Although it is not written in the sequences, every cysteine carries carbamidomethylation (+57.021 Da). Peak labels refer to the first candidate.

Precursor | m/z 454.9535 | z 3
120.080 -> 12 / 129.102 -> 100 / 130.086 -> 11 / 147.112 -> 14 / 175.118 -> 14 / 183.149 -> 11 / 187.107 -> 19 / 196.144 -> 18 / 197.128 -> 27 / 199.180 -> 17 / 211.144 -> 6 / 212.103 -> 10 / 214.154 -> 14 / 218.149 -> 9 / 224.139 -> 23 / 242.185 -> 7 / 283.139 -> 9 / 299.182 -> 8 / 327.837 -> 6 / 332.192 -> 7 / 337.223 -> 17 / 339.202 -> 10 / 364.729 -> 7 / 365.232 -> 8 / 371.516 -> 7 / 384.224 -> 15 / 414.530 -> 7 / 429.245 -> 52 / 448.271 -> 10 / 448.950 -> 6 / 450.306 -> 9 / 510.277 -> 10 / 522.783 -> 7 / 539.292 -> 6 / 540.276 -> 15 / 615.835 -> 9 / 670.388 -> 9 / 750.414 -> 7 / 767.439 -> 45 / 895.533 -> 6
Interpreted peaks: 147.112 = y1 | 218.149 = y2 | 332.192 = y3 | 429.245 = y4 | 670.388 = y6 | 767.439 = y7 | 384.224 = y7++ | 895.533 = y8 | 448.271 = y8++ | 129.102 = y1-H2O | 130.086 = y1-NH3 | 540.276 = y5-NH3 | 750.414 = y7-NH3 | 224.139 = b2-H2O | 337.223 = b3-H2O | 450.306 = b4-H2O | 214.154 = a2 | 448.950 = prec-H2O+++ | 183.149 = int PL-CO | 211.144 = int PL | 212.103 = int PN | 242.185 = int IK | 283.139 = int PNA | 339.202 = int PLQ
Possible peptides:
1. QLIIKPLQPNAK (99%)
Formula: C63H111N17O16
Monoisotopic mass: 1361.8395 Da
Precursor error: -0.6 ppm
Bond coverage: 7 of 11
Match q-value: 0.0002
Observed mass: 1361.839 Da

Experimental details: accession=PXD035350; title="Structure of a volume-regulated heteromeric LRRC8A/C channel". Species in the dataset: Homo sapiens and Mus musculus. Affinity-purified LRRC8A/C volume-regulated anion channel complexes from HEK293 cells (endogenous or overexpressed) were analysed by targeted mass spectrometry. Heavy-labelled reference peptides were used to determine the absolute ratio of LRRC8A to LRRC8C subunits. Peptides were produced with trypsin as the protease. The instrument used was Orbitrap Exploris 480.